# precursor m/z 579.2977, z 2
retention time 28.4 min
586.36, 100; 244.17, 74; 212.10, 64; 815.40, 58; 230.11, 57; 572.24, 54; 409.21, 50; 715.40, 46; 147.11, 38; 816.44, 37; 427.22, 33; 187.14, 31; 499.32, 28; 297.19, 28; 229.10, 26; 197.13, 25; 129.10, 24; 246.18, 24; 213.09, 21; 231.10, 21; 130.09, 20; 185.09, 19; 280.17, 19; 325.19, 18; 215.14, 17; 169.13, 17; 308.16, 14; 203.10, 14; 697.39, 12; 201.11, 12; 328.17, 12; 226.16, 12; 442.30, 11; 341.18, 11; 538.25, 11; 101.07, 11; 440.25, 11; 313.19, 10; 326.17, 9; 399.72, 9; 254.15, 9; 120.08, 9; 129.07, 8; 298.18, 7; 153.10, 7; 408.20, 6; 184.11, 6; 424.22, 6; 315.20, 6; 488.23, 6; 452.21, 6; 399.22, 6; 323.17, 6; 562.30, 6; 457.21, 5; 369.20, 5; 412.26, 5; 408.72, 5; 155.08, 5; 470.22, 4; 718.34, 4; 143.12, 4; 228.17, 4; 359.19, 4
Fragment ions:
a2 101.07
b2 129.07
y1-H2O 129.10
y1-NH3 130.09
y1 147.11
b3-H2O 212.10
y2-H2O 226.16
b3 230.11
y2 244.17
b4-H2O 325.19
int. PMV 328.17
y3-H2O 341.18
y3 359.19
y7 2+ 408.20
a5 412.26
b5 440.25
int. PMVQ(+0.98) 457.21
y4-H2O 470.22
y4 488.23
int. PMVQ(+0.98)D 572.24
y7 815.40
Sequence: GATLPMVQ(+0.98)DPK (high)
Modified residues: deamidation on Q8 | Elemental formula: C50H84N12O17S | Calculated monoisotopic mass: 1156.5798 Da | Precursor mass error: +0.9 ppm | Intensity explained: 40% | Backbone bonds with an ion: 8 of 10 | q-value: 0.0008 | Protein: Fetuin B (fetub, A0A1S3KK24) | Position in protein: 460-470 | Organism: Salmo salar | Precursor neutral mass: 1156.581 Da

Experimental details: The sample is from Salmo salar. Conditions of this sample: material: blood serum. Protein cleavage by trypsin. Fragmentation: HCD; instrument: Q Exactive.